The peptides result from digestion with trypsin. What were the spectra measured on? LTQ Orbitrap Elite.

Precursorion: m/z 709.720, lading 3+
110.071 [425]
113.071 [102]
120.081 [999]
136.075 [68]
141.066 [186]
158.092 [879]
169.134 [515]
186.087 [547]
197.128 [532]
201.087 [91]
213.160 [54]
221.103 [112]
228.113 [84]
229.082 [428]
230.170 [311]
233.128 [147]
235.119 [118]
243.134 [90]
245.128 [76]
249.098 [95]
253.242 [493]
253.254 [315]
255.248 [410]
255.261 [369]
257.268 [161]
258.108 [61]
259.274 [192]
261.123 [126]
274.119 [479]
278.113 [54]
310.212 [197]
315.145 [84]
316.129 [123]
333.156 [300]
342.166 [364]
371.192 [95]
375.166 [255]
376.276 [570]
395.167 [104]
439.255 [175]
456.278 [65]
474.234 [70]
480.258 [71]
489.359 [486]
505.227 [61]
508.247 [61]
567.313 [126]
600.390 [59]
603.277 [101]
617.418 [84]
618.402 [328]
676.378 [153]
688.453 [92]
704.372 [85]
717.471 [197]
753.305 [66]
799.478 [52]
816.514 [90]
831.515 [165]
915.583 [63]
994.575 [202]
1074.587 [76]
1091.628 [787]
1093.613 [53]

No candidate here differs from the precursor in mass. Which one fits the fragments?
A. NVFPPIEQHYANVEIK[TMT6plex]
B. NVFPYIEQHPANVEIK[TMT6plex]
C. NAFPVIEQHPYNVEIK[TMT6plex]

Answer: C

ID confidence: near certain, 99%
Interpreted peaks: y1 (376.276), y2 (489.359), y3 (618.402), y4 (717.471), y5 (831.515), y6 (994.575), y7 (1091.628), b2 (186.087), b3 (333.156), y3-H2O (600.390), b3-H2O (315.145), b3-NH3 (316.129), a2 (158.092), internal PV-CO (169.134), internal PV (197.128), internal VI (213.160), internal PY-CO (233.128), internal HP (235.119), internal IE (243.134), internal FP (245.128), internal EQ (258.108), internal PY (261.123), internal YN (278.113), internal PVI (310.212), internal IEQ (371.192), internal PYN (375.166), internal EQH (395.167), internal PVIE (439.255), internal PYNV (474.234), internal PVIEQ (567.313), internal PYNVE (603.277), internal PVIEQH (704.372), imm(H) (110.071), imm(F) (120.081), imm(Y) (136.075), intact tag (230.170)